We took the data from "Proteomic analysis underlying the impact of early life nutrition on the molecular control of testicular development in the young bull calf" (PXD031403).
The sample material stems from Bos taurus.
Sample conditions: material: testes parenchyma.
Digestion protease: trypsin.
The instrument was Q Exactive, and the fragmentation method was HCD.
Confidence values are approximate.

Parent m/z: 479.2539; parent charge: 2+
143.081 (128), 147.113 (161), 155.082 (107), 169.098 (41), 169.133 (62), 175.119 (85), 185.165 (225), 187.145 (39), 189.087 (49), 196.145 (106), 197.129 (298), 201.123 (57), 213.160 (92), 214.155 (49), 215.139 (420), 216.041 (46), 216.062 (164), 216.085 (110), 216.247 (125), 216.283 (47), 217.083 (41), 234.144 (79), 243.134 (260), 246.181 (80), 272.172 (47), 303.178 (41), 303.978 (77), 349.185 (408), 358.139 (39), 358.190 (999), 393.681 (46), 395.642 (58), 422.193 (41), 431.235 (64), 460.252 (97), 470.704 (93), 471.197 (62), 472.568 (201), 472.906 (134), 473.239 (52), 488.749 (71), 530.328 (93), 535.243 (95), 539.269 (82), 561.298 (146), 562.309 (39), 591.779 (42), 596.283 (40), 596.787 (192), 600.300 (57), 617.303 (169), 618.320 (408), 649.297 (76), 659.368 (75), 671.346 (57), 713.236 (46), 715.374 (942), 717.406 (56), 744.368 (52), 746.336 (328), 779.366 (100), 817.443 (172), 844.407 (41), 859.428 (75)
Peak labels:
m/z 155.08: PG internal
m/z 175.12: y1
m/z 189.09: TS internal
m/z 215.14: a2
m/z 243.13: b2
m/z 272.17: y2
m/z 349.19: y7-H2O 2+
m/z 358.19: y7 2+
m/z 460.25: y4
m/z 561.30: y5
m/z 618.32: y6
m/z 715.37: y7
m/z 844.41: y8
Interpretation: IEPGTSTPR
Probability: 99%
Alternatives: -
PTMs: none
Molecular formula: C40H68N12O15
Mass error: +0.6 ppm
Explained intensity: 46%
Bond coverage: 7 of 8
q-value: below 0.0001
Organism: Bos taurus
Measured neutral mass: 956.493 Da
Residues whose order the peaks leave open: S6-T7